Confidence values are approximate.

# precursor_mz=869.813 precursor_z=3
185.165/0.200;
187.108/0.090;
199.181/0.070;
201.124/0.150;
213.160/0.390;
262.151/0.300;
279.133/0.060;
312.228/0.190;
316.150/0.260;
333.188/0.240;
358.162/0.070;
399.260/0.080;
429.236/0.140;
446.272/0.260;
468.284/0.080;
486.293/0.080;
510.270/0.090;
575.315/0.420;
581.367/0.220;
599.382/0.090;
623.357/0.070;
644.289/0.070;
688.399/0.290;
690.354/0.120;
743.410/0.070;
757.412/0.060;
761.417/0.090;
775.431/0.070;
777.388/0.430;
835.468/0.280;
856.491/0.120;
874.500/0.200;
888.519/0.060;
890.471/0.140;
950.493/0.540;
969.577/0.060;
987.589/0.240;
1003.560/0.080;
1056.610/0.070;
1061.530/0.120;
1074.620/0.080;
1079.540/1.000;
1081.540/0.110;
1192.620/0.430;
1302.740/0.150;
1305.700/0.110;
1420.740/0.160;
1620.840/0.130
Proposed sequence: VLVFSQSLISLDLIEDFLELASR
Confidence: 99%
Mods: none; Chemical formula: C120H195N27O37; Calculated mass: 2606.4207 Da; Backbone bonds with an ion: 17 of 22; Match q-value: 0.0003; Source protein: Transcriptional regulator ATRX (Atrx, Q61687); Protein positions: 2020-2042; Species: Mus musculus; Observed mass: 2606.417 Da; Order not shown by the fragments: V1-L2, F4-S7, S22-R23
Ions assigned:
* 185.165 = a2
* 201.124 = int(SL)
* 213.160 = b2
* 262.151 = y2
* 312.228 = b3
* 316.150 = int(SLD)
* 333.188 = y3
* 358.162 = int(IED)
* 429.236 = int(ISLD)
* 446.272 = y4
* 575.315 = y5
* 688.399 = y6
* 743.410 = b7-H2O
* 761.417 = b7
* 835.468 = y7
* 856.491 = b8-H2O
* 874.500 = b8
* 950.493 = y8
* 969.577 = b9-H2O
* 987.589 = b9
* 1056.610 = b10-H2O
* 1061.530 = y9-H2O
* 1074.620 = b10
* 1079.540 = y9
* 1192.620 = y10
* 1302.740 = b12
* 1305.700 = y11
* 1420.740 = y12
* 1620.840 = y14

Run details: Sample organism: Mus musculus. Recorded for this sample: material: brain. Proteins were subjected to digestion with trypsin. Instrument used: Q Exactive.